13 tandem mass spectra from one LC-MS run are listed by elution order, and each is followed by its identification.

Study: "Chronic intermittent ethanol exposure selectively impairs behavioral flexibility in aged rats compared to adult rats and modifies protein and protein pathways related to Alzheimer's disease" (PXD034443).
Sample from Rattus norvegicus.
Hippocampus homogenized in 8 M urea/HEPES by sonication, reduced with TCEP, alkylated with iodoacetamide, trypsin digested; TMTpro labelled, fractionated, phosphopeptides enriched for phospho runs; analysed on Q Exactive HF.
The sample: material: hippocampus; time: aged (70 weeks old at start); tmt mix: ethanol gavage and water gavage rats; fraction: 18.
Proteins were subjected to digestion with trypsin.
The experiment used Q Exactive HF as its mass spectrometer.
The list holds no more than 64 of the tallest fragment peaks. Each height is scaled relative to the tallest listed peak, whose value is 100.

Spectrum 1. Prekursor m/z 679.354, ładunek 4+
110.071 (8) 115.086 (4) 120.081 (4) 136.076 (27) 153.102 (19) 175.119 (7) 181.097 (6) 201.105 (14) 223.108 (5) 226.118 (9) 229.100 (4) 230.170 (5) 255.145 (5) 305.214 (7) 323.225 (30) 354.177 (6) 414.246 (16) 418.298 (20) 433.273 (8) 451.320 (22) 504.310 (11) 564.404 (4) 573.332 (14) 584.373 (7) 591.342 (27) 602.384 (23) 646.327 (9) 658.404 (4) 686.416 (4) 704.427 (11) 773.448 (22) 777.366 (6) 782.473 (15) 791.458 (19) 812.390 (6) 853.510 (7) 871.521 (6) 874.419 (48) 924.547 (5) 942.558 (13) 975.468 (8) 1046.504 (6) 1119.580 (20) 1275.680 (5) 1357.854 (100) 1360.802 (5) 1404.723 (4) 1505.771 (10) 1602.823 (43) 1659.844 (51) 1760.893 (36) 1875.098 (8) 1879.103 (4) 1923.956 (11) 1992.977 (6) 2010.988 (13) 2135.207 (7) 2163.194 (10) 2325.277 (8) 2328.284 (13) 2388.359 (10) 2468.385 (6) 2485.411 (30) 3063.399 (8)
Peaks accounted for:
175.12 → y1
646.33 → y6
777.37 → y7
874.42 → y8
975.47 → y9
1046.50 → y10
418.30 → b1
602.38 → b3
871.52 → b6
942.56 → b7
584.37 → b3-H2O
782.47 → b5-H2O
853.51 → b6-H2O
924.55 → b7-H2O
305.21 → whole tag
Peptide matches:
- (+304.21)-LPSPTAAPQQSASQATPMTQGQGR (confidence 90%)

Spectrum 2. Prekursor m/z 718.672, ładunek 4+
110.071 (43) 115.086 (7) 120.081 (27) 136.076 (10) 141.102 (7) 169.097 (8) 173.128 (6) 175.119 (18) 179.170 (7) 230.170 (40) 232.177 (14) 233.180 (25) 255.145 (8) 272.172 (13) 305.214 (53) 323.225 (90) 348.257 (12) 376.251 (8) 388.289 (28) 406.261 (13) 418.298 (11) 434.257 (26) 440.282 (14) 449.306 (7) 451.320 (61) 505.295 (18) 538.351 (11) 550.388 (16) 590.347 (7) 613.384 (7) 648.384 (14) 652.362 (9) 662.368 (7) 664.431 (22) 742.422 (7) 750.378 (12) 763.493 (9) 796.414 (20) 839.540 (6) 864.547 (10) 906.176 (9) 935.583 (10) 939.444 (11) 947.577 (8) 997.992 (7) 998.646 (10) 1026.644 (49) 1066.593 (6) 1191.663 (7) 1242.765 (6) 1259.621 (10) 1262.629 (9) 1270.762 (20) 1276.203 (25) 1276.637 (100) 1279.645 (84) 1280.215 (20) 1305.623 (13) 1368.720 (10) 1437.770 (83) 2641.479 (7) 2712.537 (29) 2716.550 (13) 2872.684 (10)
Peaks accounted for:
451.32 → y1
538.35 → y2
947.58 → y6
434.26 → b1
505.30 → b2
652.36 → b3
796.41 → b5
1066.59 → b15-H2O 2+
406.26 → a1
120.08 → imm F
305.21 → whole tag
Peptide matches:
- (+304.21)-EAFSGPAAGK(+304.21)PFRPQALSK(+304.21) (confidence 90%)

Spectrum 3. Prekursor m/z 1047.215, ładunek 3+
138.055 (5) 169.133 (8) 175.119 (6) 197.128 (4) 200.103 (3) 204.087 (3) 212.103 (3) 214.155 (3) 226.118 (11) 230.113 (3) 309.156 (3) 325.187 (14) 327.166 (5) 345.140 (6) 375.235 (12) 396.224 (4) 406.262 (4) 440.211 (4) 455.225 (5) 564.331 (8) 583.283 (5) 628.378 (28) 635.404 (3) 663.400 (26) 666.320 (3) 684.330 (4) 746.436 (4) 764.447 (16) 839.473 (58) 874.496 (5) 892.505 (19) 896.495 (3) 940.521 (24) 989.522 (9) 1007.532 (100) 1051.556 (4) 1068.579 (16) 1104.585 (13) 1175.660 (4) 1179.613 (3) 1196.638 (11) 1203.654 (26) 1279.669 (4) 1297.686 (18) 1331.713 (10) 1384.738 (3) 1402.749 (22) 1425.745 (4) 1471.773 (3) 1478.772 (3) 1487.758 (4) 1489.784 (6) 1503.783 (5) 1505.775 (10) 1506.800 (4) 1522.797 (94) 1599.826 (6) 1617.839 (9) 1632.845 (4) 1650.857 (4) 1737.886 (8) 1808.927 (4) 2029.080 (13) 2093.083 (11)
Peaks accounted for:
175.12 → y1
375.24 → y3
628.38 → y6
839.47 → y8
940.52 → y9
1068.58 → y10
1196.64 → y11
1297.69 → y12
1425.75 → y13
1522.80 → y14
1650.86 → y15
1737.89 → y16
1808.93 → y17
406.26 → b1
564.33 → b3
663.40 → b4
764.45 → b5
892.51 → b6
1007.53 → b7
1104.59 → b8
1203.65 → b9
1331.71 → b10
1402.75 → b11
1489.78 → b12
1617.84 → b13
1051.56 → y10-NH3
1179.61 → y11-NH3
1279.67 → y12-H2O
1505.78 → y14-NH3
1632.85 → y15-H2O
746.44 → b5-H2O
874.50 → b6-H2O
989.52 → b7-H2O
1384.74 → b11-H2O
1471.77 → b12-H2O
1599.83 → b13-H2O
635.40 → a4
1175.66 → a9
169.13 → int PV-CO
197.13 → int PV
200.10 → int QA
212.10 → int PN
226.12 → int QP
230.11 → int TQ
309.16 → int PNP
325.19 → int PVQ
327.17 → int PQT
345.14 → int TQD
396.22 → int PVQA
440.21 → int QDPV
455.23 → int QPQT
583.28 → int PQTQQ
684.33 → int PQTQQT
Peptide matches:
- (+304.21)-TGTVTQDPVQASQPQTQQTPNPGVSLR (confidence 99%)

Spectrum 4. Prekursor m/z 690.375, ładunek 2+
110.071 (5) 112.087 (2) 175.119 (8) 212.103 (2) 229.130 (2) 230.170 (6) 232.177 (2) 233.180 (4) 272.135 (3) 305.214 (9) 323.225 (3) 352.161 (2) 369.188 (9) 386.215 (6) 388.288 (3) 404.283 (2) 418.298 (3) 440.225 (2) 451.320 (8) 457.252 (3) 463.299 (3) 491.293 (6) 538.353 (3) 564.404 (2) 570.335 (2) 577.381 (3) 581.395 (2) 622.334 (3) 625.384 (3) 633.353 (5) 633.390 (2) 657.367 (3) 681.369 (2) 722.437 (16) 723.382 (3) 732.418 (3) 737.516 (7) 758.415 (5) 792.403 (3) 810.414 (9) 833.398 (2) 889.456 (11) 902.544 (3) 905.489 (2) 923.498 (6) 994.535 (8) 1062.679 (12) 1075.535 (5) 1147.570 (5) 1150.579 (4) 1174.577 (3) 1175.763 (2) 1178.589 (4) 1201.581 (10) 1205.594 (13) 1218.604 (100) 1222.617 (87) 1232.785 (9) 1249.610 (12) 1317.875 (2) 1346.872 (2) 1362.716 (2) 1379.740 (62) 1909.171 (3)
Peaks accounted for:
175.12 → y1
386.22 → y3
457.25 → y4
229.13 → y4 2+
570.34 → y5
657.37 → y6
758.42 → y7
889.46 → y8
491.29 → b1
622.33 → b2
723.38 → b3
810.41 → b4
923.50 → b5
994.54 → b6
272.14 → y2-NH3
369.19 → y3-NH3
440.23 → y4-NH3
792.40 → b4-H2O
905.49 → b5-H2O
463.30 → a1
681.37 → precursor-H2O 2+
1379.74 → precursor
112.09 → imm R-NH3
305.21 → whole tag
Peptide matches:
- (+304.21)-WMTSLAPNR (confidence 99%)

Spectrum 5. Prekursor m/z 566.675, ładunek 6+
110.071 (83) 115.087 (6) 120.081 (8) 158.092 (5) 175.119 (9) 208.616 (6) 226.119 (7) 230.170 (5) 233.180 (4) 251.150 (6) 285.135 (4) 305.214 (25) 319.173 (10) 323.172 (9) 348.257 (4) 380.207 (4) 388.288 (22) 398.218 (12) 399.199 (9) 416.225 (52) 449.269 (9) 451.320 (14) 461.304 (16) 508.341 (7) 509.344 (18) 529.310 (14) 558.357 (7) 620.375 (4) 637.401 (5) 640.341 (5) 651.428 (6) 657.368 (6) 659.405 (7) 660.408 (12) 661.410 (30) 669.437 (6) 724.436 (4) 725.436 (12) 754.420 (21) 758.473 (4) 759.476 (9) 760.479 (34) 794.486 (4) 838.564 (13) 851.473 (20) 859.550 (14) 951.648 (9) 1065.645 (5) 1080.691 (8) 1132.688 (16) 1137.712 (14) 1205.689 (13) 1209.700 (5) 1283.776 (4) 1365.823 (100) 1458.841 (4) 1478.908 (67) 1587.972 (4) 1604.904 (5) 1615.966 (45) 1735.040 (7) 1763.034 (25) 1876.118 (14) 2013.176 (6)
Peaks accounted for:
175.12 → y1
319.17 → y3
416.23 → y4
208.62 → y4 2+
529.31 → y5
657.37 → y6
754.42 → y7
851.47 → y8
1283.78 → y9
838.56 → b2
951.65 → b3
1080.69 → b4
1137.71 → b5
1365.82 → b7
1478.91 → b8
1615.97 → b9
1763.03 → b10
1876.12 → b11
2013.18 → b12
158.09 → y1-NH3
398.22 → y4-H2O
399.20 → y4-NH3
640.34 → y6-NH3
1587.97 → a9
1735.04 → a10
226.12 → int PQ
251.15 → int IH
285.14 → int HF
323.17 → int PPQ
669.44 → int HVK(+304.21)
110.07 → imm H
120.08 → imm F
305.21 → whole tag
Peptide matches:
- (+304.21)-TK(+304.21)IEGLDIHFIHVK(+304.21)PPQLPSGR (confidence 99%)

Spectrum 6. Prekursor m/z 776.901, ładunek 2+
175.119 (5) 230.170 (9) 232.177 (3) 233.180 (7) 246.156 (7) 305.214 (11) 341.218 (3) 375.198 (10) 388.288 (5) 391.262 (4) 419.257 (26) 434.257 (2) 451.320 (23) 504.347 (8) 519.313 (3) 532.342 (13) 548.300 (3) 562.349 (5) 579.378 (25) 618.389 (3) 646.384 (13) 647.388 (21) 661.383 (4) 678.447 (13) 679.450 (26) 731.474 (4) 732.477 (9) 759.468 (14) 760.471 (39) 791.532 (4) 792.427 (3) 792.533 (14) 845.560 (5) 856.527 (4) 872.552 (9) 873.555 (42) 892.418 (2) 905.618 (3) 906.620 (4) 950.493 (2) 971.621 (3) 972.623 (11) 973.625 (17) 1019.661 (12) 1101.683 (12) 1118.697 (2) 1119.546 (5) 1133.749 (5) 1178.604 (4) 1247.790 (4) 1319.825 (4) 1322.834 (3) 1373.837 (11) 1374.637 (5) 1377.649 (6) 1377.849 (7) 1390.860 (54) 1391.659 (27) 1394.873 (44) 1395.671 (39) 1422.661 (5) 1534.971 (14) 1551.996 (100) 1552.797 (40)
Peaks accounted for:
175.12 → y1
246.16 → y2
375.20 → y3
892.42 → y8
1119.55 → y10
434.26 → b1
548.30 → b2
661.38 → b3
792.43 → b4
950.49 → b6
1178.60 → b8
1552.80 → precursor
305.21 → whole tag
Peptide matches:
- (+304.21)-ENLMSALDEAR (confidence 90%)
Another precursor seems to contribute: (+304.21)-NINLIVQK(+304.21)/2 at m/z 775.50, with y1 451.32, b2 532.34, y2 579.38, b3 646.38, y3 678.45, b4 759.47, y4 791.53, b5 872.55, b6 971.62

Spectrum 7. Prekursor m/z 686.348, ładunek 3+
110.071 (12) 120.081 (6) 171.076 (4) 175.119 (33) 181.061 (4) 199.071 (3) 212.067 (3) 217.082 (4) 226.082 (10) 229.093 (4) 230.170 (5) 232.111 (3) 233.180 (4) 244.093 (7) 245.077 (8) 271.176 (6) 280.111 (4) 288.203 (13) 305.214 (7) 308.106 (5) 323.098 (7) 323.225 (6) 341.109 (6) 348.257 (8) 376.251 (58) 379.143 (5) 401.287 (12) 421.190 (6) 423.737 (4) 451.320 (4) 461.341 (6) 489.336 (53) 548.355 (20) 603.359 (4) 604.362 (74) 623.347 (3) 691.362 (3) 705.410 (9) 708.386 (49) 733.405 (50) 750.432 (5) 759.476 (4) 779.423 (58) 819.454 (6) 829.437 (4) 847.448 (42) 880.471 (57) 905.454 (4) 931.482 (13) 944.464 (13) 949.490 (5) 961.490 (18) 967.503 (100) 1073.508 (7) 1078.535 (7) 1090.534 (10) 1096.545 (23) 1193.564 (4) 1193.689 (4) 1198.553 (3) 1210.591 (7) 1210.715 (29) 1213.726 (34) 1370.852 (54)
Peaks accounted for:
175.12 → y1
288.20 → y2
401.29 → y3
548.36 → y4
708.39 → y5
779.42 → y6
880.47 → y7
967.50 → y8
1096.55 → y9
1210.59 → y10
376.25 → b1
489.34 → b2
604.36 → b3
733.41 → b4
847.45 → b5
961.49 → b6
1090.53 → b7
271.18 → y2-NH3
691.36 → y5-NH3
949.49 → y8-H2O
1078.54 → y9-H2O
1193.56 → y10-NH3
829.44 → b5-H2O
944.46 → b6-NH3
1073.51 → b7-NH3
348.26 → a1
461.34 → a2
705.41 → a4
819.45 → a5
199.07 → int ES-H2O
217.08 → int ES
226.08 → int EN-H2O
229.09 → int NN
244.09 → int EN
245.08 → int DE
280.11 → int C(+57.02)F-CO
308.11 → int C(+57.02)F
379.14 → int AC(+57.02)F
421.19 → int C(+57.02)FL
120.08 → imm F
305.21 → whole tag
Peptide matches:
- (+304.21)-AIDENNESTAC(+57.02)FLIR (confidence 99%)

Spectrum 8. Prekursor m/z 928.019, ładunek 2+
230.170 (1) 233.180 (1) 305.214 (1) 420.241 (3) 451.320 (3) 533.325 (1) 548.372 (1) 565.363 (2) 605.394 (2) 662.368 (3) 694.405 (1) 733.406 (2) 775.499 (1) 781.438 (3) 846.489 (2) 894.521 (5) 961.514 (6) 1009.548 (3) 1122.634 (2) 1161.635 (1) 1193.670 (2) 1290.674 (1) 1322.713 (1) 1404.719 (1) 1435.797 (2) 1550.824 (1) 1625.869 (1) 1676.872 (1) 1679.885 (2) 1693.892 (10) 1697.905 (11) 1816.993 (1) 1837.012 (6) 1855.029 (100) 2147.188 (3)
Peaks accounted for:
451.32 → y1
565.36 → y2
694.41 → y3
781.44 → y4
894.52 → y5
1009.55 → y6
1122.63 → y7
1193.67 → y8
1322.71 → y9
1435.80 → y10
420.24 → b1
533.33 → b2
662.37 → b3
733.41 → b4
846.49 → b5
961.51 → b6
1161.64 → b8
1290.67 → b9
1404.72 → b10
1855.03 → precursor
305.21 → whole tag
Peptide matches:
- (+304.21)-DLEALDLSENK(+304.21) (confidence 99%)

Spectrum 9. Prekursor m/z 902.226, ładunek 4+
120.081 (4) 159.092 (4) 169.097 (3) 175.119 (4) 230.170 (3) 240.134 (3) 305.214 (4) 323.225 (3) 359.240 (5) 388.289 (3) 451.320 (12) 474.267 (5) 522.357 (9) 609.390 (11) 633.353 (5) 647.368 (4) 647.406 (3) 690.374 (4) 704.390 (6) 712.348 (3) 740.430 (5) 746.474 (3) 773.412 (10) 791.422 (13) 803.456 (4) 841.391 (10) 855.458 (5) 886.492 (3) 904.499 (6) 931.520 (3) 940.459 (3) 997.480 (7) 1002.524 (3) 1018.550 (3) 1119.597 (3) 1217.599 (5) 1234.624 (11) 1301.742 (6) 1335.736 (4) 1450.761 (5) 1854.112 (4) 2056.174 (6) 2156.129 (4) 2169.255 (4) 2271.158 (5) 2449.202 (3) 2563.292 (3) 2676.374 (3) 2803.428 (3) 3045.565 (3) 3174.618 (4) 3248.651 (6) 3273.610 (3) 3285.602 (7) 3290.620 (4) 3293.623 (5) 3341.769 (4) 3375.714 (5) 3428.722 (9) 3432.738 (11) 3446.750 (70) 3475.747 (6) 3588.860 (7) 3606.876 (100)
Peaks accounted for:
175.12 → y1
359.24 → y3
474.27 → y4
1335.74 → y8
1450.76 → y9
2449.20 → y17
2803.43 → y20
690.37 → b3
803.46 → b4
931.52 → b5
2156.13 → b15
2271.16 → b16
159.09 → imm W
305.21 → whole tag
Peptide matches:
- (+304.21)-QEQLQLINNQLREEDDK(+304.21)WQDDLAR (confidence 90%)

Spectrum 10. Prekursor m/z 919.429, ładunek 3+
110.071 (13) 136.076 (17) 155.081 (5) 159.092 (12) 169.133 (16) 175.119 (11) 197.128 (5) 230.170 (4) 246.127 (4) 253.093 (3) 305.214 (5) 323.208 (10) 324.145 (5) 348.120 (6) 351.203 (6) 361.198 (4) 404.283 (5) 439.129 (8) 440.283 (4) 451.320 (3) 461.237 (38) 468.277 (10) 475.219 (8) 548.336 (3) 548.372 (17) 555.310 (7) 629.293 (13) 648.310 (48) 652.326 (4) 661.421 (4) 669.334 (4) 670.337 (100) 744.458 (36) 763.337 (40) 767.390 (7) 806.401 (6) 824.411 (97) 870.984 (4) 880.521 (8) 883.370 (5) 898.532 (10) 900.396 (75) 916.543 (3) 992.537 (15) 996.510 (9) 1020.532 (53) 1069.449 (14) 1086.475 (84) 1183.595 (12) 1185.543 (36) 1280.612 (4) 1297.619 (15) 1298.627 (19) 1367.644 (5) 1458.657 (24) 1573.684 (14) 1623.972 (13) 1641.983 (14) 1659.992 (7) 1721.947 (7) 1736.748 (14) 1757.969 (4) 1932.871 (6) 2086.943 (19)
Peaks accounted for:
175.12 → y1
361.20 → y2
648.31 → y5
763.34 → y6
900.40 → y7
1086.48 → y8
1185.54 → y9
1573.68 → y12
1736.75 → y13
1932.87 → y15
2086.94 → y17
468.28 → b1
555.31 → b2
670.34 → b3
767.39 → b4
824.41 → b5
1020.53 → b7
1183.60 → b8
1298.63 → b9
1458.66 → b10
883.37 → y7-NH3
1069.45 → y8-NH3
652.33 → b3-H2O
806.40 → b5-H2O
1280.61 → b9-H2O
440.28 → a1
992.54 → a7
155.08 → int PG
169.13 → int PV-CO
197.13 → int PV
253.09 → int HD
324.15 → int WH
351.20 → int PGPV
439.13 → int YDC(+57.02)
475.22 → int PVYD
629.29 → int PGPVYD
110.07 → imm H
136.08 → imm Y
159.09 → imm W
305.21 → whole tag
Peptide matches:
- (+304.21)-YSDPGPVYDC(+57.02)LVWHDGETWR (confidence 99%)

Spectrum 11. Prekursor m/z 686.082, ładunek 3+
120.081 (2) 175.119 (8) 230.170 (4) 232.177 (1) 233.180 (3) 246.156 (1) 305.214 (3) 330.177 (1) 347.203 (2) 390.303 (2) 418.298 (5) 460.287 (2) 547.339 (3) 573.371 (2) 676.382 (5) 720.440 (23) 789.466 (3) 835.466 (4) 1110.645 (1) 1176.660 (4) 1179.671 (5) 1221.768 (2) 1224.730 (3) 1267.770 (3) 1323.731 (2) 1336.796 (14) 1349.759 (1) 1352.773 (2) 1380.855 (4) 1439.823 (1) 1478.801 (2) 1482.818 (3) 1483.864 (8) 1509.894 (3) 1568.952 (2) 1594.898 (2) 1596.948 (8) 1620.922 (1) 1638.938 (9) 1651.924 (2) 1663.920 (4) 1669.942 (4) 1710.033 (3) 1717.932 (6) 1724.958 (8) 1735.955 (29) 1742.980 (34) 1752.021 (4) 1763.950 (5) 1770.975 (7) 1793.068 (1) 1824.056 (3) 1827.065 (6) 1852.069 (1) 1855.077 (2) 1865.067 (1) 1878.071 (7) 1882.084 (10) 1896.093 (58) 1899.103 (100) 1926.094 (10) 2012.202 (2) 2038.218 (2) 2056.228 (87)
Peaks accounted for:
175.12 → y1
246.16 → y2
347.20 → y3
460.29 → y4
573.37 → y5
720.44 → y6
835.47 → y7
1267.77 → y8
1380.86 → y9
1509.89 → y10
1638.94 → y11
418.30 → b1
547.34 → b2
676.38 → b3
789.47 → b4
1221.77 → b5
1336.80 → b6
1483.86 → b7
1596.95 → b8
1710.03 → b9
330.18 → y3-NH3
1620.92 → y11-H2O
1793.07 → b10-H2O
390.30 → a1
1568.95 → a8
2056.23 → precursor
120.08 → imm F
305.21 → whole tag
Peptide matches:
- (+304.21)-IEEIK(+304.21)DFLLTAR (confidence 99%)

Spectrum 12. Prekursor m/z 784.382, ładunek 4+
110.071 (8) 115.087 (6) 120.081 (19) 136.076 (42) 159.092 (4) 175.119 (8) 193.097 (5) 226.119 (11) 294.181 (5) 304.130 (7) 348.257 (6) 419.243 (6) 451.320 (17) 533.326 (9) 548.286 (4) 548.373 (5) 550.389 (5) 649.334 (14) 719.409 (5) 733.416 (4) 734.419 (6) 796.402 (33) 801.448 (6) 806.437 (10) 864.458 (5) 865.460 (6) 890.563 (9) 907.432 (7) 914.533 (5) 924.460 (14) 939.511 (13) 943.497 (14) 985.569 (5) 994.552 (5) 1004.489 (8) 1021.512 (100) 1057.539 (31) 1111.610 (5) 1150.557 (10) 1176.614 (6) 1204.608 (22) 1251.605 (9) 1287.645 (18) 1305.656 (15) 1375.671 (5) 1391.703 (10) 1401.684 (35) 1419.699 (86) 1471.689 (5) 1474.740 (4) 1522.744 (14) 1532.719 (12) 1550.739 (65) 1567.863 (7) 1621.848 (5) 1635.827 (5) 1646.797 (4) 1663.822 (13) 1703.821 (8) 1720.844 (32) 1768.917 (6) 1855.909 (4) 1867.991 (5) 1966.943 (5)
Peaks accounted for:
175.12 → y1
419.24 → y3
548.29 → y4
649.33 → y5
796.40 → y6
924.46 → y7
1021.51 → y8
1150.56 → y9
1251.61 → y10
1471.69 → y12
533.33 → b2
719.41 → b3
806.44 → b4
943.50 → b5
1057.54 → b6
1204.61 → b7
1305.66 → b8
1419.70 → b9
1550.74 → b10
1663.82 → b11
1720.84 → b12
907.43 → y7-NH3
1004.49 → y8-NH3
1287.65 → b8-H2O
1401.68 → b9-H2O
1532.72 → b10-H2O
1646.80 → b11-NH3
1703.82 → b12-NH3
1966.94 → b14-H2O
1176.61 → a7
1391.70 → a9
1522.74 → a10
1635.83 → a11
226.12 → int PQ
110.07 → imm H
120.08 → imm F
136.08 → imm Y
159.09 → imm W
Peptide matches:
- (+304.21)-LDWSHNFTNMLGYTEPQFTELMR (confidence 99%)

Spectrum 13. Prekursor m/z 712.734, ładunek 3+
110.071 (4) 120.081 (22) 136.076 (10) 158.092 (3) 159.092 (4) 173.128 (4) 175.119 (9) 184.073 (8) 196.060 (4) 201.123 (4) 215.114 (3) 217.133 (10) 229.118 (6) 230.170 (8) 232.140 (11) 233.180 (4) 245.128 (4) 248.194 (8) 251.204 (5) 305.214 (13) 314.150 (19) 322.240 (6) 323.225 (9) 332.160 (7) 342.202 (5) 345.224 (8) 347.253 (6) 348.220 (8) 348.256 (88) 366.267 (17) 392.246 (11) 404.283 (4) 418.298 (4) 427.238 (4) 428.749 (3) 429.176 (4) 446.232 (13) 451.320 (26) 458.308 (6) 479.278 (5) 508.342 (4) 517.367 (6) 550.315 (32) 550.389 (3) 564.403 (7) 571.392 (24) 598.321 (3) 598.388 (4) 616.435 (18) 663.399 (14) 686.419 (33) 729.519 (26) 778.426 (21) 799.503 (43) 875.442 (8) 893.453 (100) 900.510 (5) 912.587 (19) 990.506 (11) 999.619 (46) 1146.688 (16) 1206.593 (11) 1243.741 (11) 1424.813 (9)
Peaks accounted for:
175.12 → y1
232.14 → y2
345.22 → y3
458.31 → y4
571.39 → y5
686.42 → y6
799.50 → y7
912.59 → y8
999.62 → y9
1146.69 → y10
1243.74 → y11
392.25 → b1
479.28 → b2
550.32 → b3
663.40 → b4
778.43 → b5
893.45 → b6
990.51 → b7
158.09 → y1-NH3
215.11 → y2-NH3
875.44 → b6-H2O
1206.59 → b9-H2O
173.13 → int SI-CO
201.12 → int SI
217.13 → int PF-CO
229.12 → int LD
245.13 → int PF
314.15 → int PFS-H2O
332.16 → int PFS
342.20 → int ILD
120.08 → imm F
305.21 → whole tag
Peptide matches:
- (+304.21)-SSALDDPFSILDLLLGR (confidence 99%)